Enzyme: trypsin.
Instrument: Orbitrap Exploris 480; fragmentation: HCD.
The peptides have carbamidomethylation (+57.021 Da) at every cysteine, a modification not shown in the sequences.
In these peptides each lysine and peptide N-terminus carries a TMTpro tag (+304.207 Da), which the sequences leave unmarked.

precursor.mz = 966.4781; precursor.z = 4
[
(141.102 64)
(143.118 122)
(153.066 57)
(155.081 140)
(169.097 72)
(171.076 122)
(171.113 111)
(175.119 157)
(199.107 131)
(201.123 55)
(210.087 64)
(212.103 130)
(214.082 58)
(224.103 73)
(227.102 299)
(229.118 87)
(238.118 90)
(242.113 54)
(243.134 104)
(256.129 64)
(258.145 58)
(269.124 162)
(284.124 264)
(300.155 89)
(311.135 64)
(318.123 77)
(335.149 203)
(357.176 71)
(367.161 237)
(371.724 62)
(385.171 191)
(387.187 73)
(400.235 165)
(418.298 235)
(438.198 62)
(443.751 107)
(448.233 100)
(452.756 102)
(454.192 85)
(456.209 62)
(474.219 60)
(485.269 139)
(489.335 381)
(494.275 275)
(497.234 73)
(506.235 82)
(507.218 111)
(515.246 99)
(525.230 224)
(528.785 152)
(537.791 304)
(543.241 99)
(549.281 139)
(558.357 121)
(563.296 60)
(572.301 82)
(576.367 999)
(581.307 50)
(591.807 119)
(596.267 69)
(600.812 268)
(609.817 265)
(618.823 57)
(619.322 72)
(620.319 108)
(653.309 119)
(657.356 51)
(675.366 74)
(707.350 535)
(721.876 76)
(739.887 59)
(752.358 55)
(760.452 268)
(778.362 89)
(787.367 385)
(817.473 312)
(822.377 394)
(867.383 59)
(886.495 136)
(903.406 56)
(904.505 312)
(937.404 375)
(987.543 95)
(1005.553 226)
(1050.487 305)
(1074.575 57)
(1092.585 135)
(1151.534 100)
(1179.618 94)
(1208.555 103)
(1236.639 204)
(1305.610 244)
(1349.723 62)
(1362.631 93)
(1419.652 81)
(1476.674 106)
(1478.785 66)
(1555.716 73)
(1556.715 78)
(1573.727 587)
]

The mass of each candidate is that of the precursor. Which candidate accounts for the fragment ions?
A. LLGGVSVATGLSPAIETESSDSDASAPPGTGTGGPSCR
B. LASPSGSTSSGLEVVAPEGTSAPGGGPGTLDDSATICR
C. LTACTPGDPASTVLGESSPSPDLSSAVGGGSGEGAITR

The answer is B. Count of matched b and y ions: 3 for A, 29 for B and 4 for C.

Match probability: 99%
Assigned peaks:
141.102,internal-AP-CO
143.118,internal-GL-CO
155.081,internal-PG
169.097,internal-AP
171.113,internal-GL
175.119,y1
199.107,internal-PE-CO
201.123,internal-EV-CO
212.103,internal-PGG
224.103,internal-PSG-H2O
227.102,internal-PE
229.118,internal-EV
238.118,internal-ASP-H2O
242.113,internal-PSG
243.134,internal-LE
256.129,internal-ASP
258.145,internal-SGL
269.124,internal-PGGG
284.124,internal-PEG
300.155,internal-GLE
318.123,y2-NH3
335.149,y2
357.176,internal-TSAP
385.171,internal-PEGT
387.187,internal-SGLE
418.298,b1
448.233,y3
489.335,b2
543.241,internal-PEGTSA
549.281,y4
558.357,b3-H2O
576.367,b3
596.267,y11-NH3^2
620.319,y5
653.309,y12^2
707.350,y6
760.452,b5
778.362,y16-H2O^2
787.367,y16^2
817.473,b6
822.377,y7
886.495,b7-H2O
904.505,b7
937.404,y8
987.543,b8-H2O
1005.553,b8
1050.487,y9
1074.575,b9-H2O
1092.585,b9
1151.534,y10
1179.618,b10
1208.555,y11
1236.639,b11
1305.610,y12
1349.723,b12
1362.631,y13
1419.652,y14
1476.674,y15
1555.716,y16-H2O
1556.715,y16-H2O isotope
1573.727,y16